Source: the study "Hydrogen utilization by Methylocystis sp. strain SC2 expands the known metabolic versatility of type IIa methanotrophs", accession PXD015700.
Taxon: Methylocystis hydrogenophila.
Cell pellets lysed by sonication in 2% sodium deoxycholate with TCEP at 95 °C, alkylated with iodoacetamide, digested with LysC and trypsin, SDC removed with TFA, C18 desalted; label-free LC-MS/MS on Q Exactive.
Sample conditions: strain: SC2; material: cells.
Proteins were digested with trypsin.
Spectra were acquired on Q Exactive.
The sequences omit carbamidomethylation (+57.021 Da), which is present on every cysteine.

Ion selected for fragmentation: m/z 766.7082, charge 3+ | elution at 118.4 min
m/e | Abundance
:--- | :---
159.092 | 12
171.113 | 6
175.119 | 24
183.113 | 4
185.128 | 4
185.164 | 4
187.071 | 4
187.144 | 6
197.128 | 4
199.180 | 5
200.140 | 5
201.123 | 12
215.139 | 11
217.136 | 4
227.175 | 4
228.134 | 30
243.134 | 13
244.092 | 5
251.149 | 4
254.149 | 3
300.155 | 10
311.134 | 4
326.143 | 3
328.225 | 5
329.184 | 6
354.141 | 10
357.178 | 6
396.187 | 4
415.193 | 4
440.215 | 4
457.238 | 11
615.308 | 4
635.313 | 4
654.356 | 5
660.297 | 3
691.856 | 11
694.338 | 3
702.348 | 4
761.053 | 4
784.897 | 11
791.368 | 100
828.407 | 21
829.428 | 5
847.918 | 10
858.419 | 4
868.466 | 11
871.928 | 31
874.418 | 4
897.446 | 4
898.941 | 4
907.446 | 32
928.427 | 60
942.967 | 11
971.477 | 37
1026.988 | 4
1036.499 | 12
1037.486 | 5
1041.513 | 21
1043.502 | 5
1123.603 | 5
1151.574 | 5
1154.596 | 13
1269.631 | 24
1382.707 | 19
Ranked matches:
  GGLEGAASSWLDLLHPFEQDR | secure
Monoisotopic mass: 2297.1077 Da; Precursor mass error: -2.1 ppm; Matched intensity: 76%; Measured neutral mass: 2297.103 Da; Stretches of unproven order: G1-L3, P16-D20
Fragment assignments:
- 159.092: immonium W
- 171.113: internal GL
- 175.119: y1
- 187.071: internal EG
- 199.180: internal LL-CO
- 200.140: a3
- 215.139: internal LE-CO
- 227.175: internal LL
- 228.134: b3
- 243.134: internal LE
- 244.092: internal QD
- 251.149: internal LH
- 300.155: internal GLE
- 329.184: a4
- 357.178: b4
- 396.187: y6^2
- 635.313: y10^2
- 691.856: y11^2
- 784.897: y12^2
- 791.368: y6
- 828.407: y13^2
- 871.928: y14^2
- 898.941: y15-NH3^2
- 907.446: y15^2
- 928.427: y7
- 942.967: y16^2
- 971.477: y17^2
- 1026.988: y18-H2O^2
- 1041.513: y8
- 1154.596: y9
- 1269.631: y10
- 1382.707: y11